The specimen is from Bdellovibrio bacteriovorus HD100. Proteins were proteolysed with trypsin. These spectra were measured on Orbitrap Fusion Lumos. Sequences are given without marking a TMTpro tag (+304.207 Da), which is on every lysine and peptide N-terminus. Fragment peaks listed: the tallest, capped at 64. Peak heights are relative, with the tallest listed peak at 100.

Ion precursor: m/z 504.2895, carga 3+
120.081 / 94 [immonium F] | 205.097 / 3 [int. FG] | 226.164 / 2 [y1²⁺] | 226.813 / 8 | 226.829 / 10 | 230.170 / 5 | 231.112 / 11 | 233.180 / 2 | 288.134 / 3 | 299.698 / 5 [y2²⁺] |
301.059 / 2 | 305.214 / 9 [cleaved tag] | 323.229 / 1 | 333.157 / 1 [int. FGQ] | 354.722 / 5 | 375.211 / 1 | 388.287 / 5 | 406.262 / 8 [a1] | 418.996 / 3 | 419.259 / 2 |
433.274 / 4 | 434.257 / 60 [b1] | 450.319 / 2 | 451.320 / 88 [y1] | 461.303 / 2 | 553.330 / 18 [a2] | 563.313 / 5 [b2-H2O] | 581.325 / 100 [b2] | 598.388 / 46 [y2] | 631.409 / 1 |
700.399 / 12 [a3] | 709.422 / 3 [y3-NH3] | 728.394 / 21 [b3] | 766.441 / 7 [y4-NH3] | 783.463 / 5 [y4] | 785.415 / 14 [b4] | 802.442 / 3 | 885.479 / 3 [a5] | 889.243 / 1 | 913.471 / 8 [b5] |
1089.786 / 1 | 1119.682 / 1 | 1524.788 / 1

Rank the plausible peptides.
{"EFFGQFK": "99%"}

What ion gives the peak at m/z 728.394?
m/z 728.394 represents b3, namely the first 3 residues (EFF), charge 1+.

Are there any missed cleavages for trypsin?
Missed sites: 0.

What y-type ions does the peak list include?
y1, y2 and y4.